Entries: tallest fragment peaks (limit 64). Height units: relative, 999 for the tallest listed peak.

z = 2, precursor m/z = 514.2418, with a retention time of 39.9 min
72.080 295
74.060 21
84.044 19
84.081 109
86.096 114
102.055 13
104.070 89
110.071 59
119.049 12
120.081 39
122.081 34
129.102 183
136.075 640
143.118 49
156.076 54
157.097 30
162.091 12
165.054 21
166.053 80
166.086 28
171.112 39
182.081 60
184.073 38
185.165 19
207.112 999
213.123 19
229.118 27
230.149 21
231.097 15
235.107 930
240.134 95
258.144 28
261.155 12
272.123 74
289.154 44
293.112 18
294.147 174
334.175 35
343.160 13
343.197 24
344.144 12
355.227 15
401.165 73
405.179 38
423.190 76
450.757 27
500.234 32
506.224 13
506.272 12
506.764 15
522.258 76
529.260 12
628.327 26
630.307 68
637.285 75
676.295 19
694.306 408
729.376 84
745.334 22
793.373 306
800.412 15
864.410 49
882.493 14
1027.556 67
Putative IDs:
1) YAVGDVEKM[Oxidation] (0.99)
PTMs: oxidation on M9
Chemical formula: C44H70N10O16S
Theoretical neutral mass: 1026.4692 Da
Share of listed intensity explained: 84%
Bond coverage: 8 of 8
Source protein: Cell division cycle protein 23 homolog (CDC23, Q9UJX2)
Position in protein: 460-468
Order not fixed by the main ion series: none
Fragment ions:
72.080 295 V immonium
74.060 21 ?
84.044 19 E-18 immonium
84.081 109 K-17 immonium
86.096 114 ?
102.055 13 E immonium
104.070 89 ?
110.071 59 ?
119.049 12 ?
120.081 39 ?
122.081 34 ?
129.102 183 internal VG-28
136.075 640 Y immonium
143.118 49 internal AV-28
156.076 54 ?
157.097 30 internal VG
162.091 12 ?
165.054 21 ?
166.053 80 y1
166.086 28 ?
171.112 39 internal AV
182.081 60 ?
184.073 38 ?
185.165 19 ?
207.112 999 a2
213.123 19 ?
229.118 27 internal VE
230.149 21 y2-64
231.097 15 ?
235.107 930 b2
240.134 95 internal EK-18
258.144 28 internal EK
261.155 12 ?
272.123 74 internal VGD
289.154 44 ?
293.112 18 ?
294.147 174 y2
334.175 35 b3
343.160 13 internal AVGD
343.197 24 ?
344.144 12 internal DVE
355.227 15 ?
401.165 73 internal GDVE
405.179 38 y3-18
423.190 76 y3
450.757 27 ?
500.234 32 ?
506.224 13 b5
506.272 12 ?
506.764 15 ?
522.258 76 y4
529.260 12 ?
628.327 26 ?
630.307 68 y6-64
637.285 75 y5
676.295 19 y6-18
694.306 408 y6
729.376 84 y7-64
745.334 22 ?
793.373 306 y7
800.412 15 y8-64
864.410 49 y8
882.493 14 ?
1027.556 67 ?

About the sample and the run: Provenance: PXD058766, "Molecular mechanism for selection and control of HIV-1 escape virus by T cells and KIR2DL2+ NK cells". The study's record names Homo sapiens and Human immunodeficiency virus 1. HLA class I-peptide complexes immunoprecipitated with W6/32 from infected cells, acid-eluted, RP-HPLC pre-fractionated into odd/even pools; nanoLC C18 60 min gradient, Q Exactive HF-X DDA, HCD. Sample conditions: strain: CD4.221-C*12:02; material: B lymphoblastoid cells; treatment: HIV-1 NL4-3 infection; genotype: virus wild type; time: 3 days post infection; extract: HLA class I peptides (W6/32 immunoprecipitation); fraction: even fraction pool. The peptides were analyzed without enzymatic digestion.